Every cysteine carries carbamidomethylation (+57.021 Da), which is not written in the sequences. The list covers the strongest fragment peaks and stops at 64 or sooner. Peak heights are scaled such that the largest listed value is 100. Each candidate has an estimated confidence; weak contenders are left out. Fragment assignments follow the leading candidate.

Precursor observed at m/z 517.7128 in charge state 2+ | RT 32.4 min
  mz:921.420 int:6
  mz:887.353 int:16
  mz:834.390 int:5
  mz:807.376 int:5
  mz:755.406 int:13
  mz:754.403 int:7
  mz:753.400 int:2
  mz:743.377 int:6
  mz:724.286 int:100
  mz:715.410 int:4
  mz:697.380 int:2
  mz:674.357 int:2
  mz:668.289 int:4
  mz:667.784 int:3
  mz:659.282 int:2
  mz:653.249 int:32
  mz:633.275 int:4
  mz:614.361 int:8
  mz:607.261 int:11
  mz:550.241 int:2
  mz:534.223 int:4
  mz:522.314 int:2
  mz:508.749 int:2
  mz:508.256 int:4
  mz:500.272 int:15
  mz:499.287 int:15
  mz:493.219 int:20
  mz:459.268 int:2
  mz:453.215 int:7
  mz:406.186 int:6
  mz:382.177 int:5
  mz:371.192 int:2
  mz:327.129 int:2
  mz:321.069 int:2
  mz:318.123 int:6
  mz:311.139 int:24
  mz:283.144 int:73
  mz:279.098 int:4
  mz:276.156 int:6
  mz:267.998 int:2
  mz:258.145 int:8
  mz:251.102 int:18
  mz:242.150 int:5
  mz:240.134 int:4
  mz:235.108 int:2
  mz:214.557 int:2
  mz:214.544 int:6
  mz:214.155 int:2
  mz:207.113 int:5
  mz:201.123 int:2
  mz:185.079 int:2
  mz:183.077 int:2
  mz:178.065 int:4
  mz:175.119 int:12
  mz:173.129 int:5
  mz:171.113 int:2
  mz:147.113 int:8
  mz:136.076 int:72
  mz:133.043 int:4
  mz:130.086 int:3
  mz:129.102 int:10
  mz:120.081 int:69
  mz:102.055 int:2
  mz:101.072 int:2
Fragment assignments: 120.081 is F immonium; 133.043 is C(cam) immonium; 136.076 is Y immonium; 175.119 is y(1); 207.113 is int(YA-CO); 235.108 is int(YA); 283.144 is a(2); 311.139 is b(2); 318.123 is y(2)-NH3; 327.129 is y(5) 2+; 382.177 is b(3); 406.186 is y(3); 493.219 is y(4); 653.249 is y(5); 724.286 is y(6); 887.353 is y(7)
Likeliest peptide: FYACSACR
Match confidence: 99%
PTMs: only the fixed ones
Theoretical neutral mass: 1033.4110 Da
Error: +0.1 ppm
Matched intensity: 65%
Backbone bonds with an ion: 6 of 7
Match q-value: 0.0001
Protein match: rRNA N(6)-adenosine-methyltransferase ZCCHC4 (Zcchc4, Q8BKW4)
Position in protein: 60-67
Measured neutral mass: 1033.411 Da
Stretches of unproven order: A6-C7

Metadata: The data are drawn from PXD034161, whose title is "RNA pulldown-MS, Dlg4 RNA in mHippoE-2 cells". The sample analysed here came from Mus musculus. Experimental condition: strain: mHippoE-2; material: hippocampal cell line lysate; extract: RNA pulldown, streptavidin-agarose, biotin elution. The protease here was trypsin. MS instrument: Q Exactive HF.